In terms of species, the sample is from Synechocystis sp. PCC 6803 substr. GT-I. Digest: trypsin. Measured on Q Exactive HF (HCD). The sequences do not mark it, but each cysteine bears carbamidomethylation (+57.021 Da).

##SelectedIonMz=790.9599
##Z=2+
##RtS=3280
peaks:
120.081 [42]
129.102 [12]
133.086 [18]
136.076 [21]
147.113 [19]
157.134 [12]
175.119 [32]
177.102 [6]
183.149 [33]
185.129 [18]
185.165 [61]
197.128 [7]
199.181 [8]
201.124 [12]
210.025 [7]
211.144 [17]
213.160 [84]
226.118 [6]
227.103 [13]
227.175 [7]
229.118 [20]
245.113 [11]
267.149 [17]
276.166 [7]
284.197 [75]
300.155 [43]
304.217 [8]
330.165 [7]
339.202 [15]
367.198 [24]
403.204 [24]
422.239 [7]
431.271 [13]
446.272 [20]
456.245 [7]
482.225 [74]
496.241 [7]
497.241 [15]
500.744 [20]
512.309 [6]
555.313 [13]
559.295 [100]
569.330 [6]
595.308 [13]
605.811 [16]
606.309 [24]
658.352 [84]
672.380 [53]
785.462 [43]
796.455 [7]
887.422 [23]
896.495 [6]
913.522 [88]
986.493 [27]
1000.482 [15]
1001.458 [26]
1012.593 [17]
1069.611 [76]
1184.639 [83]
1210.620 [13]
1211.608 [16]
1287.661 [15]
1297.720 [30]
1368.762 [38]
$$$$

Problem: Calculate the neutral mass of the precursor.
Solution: Neutral mass = 2 × (m/z − 1.00728) = 1579.905 Da.

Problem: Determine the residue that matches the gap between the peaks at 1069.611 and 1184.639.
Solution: The spacing of 115.028 matches aspartate (D), whose residue mass is 115.027.

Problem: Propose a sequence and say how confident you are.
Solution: {"VLALDGVQLIGVNNR": "secure, 99%"}

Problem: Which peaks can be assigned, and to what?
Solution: int. LA-CO at 157.13, y(1) at 175.12, int. LA at 185.13, a(2) at 185.17, int. LI-CO at 199.18, int. LD-CO at 201.12, b(2) at 213.16, int. LI at 227.18, int. LD at 229.12, b(3) at 284.20, int. ALD at 300.16, y(3) at 403.20, b(5) at 512.31, y(5) at 559.30, b(6) at 569.33, y(6) at 672.38, y(7) at 785.46, b(8) at 796.46, y(8)-NH3 at 896.50, y(8) at 913.52, y(9) at 1012.59, y(10) at 1069.61, y(11) at 1184.64, y(12) at 1297.72, y(13) at 1368.76

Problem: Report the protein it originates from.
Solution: Indole-3-glycerol phosphate synthase (trpC, Q55508), residues 205 to 219.